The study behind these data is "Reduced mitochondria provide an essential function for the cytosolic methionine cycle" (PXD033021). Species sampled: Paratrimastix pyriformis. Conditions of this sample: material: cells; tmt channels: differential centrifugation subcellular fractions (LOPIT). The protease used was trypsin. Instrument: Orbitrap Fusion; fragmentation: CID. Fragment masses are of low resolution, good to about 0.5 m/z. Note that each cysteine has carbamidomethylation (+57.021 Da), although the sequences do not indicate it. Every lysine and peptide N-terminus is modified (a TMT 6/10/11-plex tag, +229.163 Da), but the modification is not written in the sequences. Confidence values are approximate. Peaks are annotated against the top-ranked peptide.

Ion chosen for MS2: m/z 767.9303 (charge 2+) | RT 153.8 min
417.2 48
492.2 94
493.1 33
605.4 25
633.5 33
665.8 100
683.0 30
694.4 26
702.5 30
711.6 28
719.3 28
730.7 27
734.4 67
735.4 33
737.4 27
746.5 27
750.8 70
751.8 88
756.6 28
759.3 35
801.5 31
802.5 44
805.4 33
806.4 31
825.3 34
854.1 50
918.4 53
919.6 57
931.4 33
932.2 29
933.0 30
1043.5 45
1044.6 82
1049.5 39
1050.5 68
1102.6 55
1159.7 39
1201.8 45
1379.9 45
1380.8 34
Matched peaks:
492.2: b2
734.4: b4
918.4: b6
1043.5: y9
1049.5: b7
735.4: b4 M+1
493.1: b2 M+1
805.4: b5
801.5: y7
605.4: b3
Ranking:
1) FDLEALMPTLR 0.99
Calculated mass: 1533.8428 Da; Intensity explained: 26%; Backbone bonds with an ion: 6 of 10; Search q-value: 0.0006; Protein match: Thioredoxin domain-containing protein (PAPYR_6332, A0ABQ8UH04); Protein's organism: Paratrimastix pyriformis; Observed mass: 1533.846 Da; Residues the ladder does not order: F1-D2, P8-R11